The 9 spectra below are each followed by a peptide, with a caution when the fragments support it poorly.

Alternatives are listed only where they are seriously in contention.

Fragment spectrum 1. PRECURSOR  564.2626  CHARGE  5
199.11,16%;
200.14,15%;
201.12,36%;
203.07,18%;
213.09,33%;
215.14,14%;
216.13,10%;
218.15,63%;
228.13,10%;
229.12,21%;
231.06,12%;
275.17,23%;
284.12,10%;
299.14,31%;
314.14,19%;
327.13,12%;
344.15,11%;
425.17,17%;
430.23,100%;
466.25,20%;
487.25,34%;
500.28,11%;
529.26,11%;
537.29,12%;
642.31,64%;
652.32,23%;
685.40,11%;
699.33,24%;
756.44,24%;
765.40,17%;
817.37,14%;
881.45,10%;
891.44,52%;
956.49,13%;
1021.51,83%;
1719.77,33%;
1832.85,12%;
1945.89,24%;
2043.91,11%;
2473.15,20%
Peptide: IDDPTDSKPEDWDKPEH[Carbamidomethyl]IPDPDAK
Confidence in the match: 10%
Competing matches: IDDPTDSKPEDWD[Carbamidomethyl]KPEHIPDPDAK, 5%; IDDPTDSKPED[Carbamidomethyl]WDKPEHIPDPDAK, 5%; IDDPTDSKPEDWDK[Carbamidomethyl]PEHIPDPDAK, 5%
Annotated peaks (first sequence):
- 200.14: y2-H2O
- 201.12: a2
- 218.15: y2
- 229.12: b2
- 284.12: int. PDA
- 314.14: int. DPT
- 344.15: b3
- 425.17: int. PDPD
- 430.23: y4
- 529.26: int. PTDSK
- 642.31: y6
- 1945.89: y16

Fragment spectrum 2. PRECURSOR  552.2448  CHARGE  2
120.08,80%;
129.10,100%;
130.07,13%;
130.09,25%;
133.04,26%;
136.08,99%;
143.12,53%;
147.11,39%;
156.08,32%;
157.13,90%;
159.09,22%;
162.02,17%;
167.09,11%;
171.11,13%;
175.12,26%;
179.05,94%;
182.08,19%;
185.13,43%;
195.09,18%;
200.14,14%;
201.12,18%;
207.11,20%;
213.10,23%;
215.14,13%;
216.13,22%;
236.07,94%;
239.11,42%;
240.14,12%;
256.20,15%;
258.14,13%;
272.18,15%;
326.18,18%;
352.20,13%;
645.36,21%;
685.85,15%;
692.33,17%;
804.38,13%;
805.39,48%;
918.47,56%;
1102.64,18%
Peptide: SKFDNLYGC[Carbamidomethyl]
Confidence in the match: 40%
Annotated peaks:
- 120.08: imm F
- 133.04: imm C(cam)
- 136.08: imm Y
- 179.05: y1
- 216.13: b2
- 236.07: y2

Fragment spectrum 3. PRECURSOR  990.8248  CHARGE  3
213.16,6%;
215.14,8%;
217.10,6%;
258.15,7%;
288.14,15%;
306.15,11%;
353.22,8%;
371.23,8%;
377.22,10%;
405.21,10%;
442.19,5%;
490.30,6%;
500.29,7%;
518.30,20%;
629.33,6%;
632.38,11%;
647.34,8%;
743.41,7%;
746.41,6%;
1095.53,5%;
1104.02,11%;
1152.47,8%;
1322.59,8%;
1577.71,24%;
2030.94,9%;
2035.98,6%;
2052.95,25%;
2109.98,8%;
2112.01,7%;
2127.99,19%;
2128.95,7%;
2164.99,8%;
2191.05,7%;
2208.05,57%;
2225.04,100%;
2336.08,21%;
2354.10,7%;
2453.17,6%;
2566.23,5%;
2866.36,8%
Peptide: FSAVLVEPPPLNLPSAGLSSQELSGPGDGP + a potassium ion in place of a proton (+37.956 Da) (site open)
Confidence in the match: 40%
Annotated peaks:
- 213.16: int. VL
- 217.10: b2-H2O
- 258.15: int. SAV
- 288.14: b3-H2O
- 306.15: b3
- 371.23: int. SAVL
- 377.22: a4
- 405.21: b4
- 442.19: y5
- 490.30: a5
- 500.29: b5-H2O
- 518.30: b5
- 632.38: int. PPPLNL
- 746.41: b7
- 2030.94: y21
- 2109.98: y22-H2O
- 2127.99: y22
- 2208.05: y23-NH3
- 2225.04: y23
- 2336.08: y24-H2O
- 2354.10: y24
- 2453.17: y25
- 2566.23: y26

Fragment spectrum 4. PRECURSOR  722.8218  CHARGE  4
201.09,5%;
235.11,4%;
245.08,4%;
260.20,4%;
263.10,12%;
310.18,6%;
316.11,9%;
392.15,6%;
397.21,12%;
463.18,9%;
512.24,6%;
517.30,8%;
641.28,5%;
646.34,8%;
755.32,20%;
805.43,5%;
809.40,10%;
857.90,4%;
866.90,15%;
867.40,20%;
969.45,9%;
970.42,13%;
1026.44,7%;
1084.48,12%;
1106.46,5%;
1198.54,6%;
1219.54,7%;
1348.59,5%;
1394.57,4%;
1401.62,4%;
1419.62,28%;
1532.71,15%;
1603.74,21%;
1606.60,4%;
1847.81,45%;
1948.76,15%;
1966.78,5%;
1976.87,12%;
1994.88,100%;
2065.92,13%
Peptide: ENDDVVSEDLVQQDVQDLYEAGELK plus a potassium ion in place of a proton (+37.956 Da), site not determined
Confidence in the match: 40%
Annotated peaks:
- 260.20: y2
- 517.30: y5
- 646.34: y6
- 809.40: y7
- 1966.78: b17

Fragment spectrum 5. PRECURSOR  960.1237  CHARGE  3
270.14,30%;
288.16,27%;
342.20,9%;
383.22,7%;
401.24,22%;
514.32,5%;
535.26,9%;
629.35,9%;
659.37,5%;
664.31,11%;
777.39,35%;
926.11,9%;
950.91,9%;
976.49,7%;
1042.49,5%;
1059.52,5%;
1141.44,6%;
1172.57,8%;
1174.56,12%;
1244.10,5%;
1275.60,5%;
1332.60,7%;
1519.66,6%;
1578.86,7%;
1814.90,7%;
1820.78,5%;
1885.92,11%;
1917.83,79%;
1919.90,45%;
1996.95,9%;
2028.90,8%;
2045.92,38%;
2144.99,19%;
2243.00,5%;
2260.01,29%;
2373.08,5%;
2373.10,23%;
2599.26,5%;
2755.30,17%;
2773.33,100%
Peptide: unknown

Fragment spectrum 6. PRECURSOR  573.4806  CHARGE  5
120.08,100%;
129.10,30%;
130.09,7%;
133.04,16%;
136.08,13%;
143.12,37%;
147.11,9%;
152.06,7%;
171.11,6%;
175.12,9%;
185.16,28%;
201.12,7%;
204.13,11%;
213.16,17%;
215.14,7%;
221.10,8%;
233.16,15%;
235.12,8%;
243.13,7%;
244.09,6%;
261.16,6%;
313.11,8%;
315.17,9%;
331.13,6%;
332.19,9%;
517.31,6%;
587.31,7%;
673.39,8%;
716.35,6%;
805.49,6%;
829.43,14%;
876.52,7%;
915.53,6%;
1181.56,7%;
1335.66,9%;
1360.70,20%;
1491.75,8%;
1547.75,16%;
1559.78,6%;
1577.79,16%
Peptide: not identified

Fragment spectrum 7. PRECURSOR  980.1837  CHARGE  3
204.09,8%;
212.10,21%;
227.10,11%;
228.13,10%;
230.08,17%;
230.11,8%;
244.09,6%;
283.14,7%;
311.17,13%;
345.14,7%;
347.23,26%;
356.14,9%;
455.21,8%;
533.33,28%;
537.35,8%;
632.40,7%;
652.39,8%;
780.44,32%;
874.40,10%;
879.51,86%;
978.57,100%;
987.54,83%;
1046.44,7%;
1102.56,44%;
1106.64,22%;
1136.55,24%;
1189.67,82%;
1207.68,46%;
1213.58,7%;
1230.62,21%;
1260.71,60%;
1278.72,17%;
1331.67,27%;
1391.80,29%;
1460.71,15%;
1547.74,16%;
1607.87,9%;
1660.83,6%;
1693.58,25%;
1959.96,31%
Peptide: [Carbamidomethyl]-RPLIDQVVQTALSETQDPEEVSVTVK
Confidence in the match: 60%
Annotated peaks:
- 212.10: int. QT-H2O
- 227.10: int. PE
- 228.13: int. QV
- 230.11: int. QT
- 244.09: int. DQ
- 345.14: int. TQD
- 347.23: y3
- 356.14: int. PEE
- 455.21: int. PEEV
- 533.33: y5
- 537.35: b4
- 632.40: y6
- 780.44: b6
- 879.51: b7
- 978.57: b8
- 987.54: y9
- 1102.56: y10
- 1106.64: b9
- 1189.67: b10-H2O
- 1207.68: b10
- 1213.58: y11-NH3
- 1230.62: y11
- 1260.71: b11-H2O
- 1278.72: b11
- 1331.67: y12
- 1391.80: b12
- 1460.71: y13
- 1547.74: y14
- 1607.87: b14
- 1660.83: y15

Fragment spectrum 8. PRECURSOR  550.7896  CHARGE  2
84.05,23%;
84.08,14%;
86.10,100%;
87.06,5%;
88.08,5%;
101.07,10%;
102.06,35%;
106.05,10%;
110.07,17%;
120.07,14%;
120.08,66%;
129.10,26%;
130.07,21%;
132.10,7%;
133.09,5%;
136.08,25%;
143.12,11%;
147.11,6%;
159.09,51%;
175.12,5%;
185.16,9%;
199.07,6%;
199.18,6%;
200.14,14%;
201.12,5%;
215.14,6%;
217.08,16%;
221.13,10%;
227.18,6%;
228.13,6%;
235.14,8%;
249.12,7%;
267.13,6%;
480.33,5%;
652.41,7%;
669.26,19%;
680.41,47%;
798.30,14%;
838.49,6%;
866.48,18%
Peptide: RIPLAEWES
Confidence in the match: 98%
Annotated peaks:
- 84.05: imm E-H2O
- 86.10: imm L/I
- 102.06: imm E
- 106.05: y1
- 159.09: imm W
- 217.08: y2-H2O
- 480.33: b4
- 652.41: a6
- 680.41: b6
- 838.49: a7
- 866.48: b7

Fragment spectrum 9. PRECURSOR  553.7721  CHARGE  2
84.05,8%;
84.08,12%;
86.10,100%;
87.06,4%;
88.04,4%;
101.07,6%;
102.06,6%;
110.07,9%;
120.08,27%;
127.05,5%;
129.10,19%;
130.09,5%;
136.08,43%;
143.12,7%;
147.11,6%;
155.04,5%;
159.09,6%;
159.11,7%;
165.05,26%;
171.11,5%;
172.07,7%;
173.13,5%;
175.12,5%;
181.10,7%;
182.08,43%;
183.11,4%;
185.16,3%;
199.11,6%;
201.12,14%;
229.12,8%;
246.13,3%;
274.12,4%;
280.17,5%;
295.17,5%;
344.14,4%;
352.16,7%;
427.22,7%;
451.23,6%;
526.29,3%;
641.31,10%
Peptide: GNPTVEVDLY
Confidence in the match: 60%
Annotated peaks:
- 84.05: imm E-H2O
- 86.10: imm L/I
- 87.06: imm N
- 88.04: imm D
- 102.06: imm E
- 136.08: imm Y
- 155.04: b2-NH3
- 171.11: int. PT-CO
- 172.07: b2
- 173.13: int. TV-CO
- 181.10: int. PT-H2O
- 182.08: y1
- 183.11: int. TV-H2O
- 199.11: int. PT
- 201.12: int. TV
- 229.12: int. VE
- 295.17: y2
- 344.14: int. EVD
- 352.16: b4-H2O
- 427.22: int. PTVE
- 451.23: b5-H2O
- 526.29: int. PTVEV
- 641.31: int. PTVEVD

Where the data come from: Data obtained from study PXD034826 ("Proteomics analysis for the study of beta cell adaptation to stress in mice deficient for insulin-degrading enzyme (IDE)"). The sample was obtained from Mus musculus. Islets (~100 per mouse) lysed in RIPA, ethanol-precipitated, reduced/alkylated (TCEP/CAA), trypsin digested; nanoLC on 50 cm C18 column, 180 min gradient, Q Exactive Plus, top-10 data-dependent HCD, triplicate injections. The peptides result from digestion with trypsin. The software merged each recognised isotope cluster into one peak at charge 1.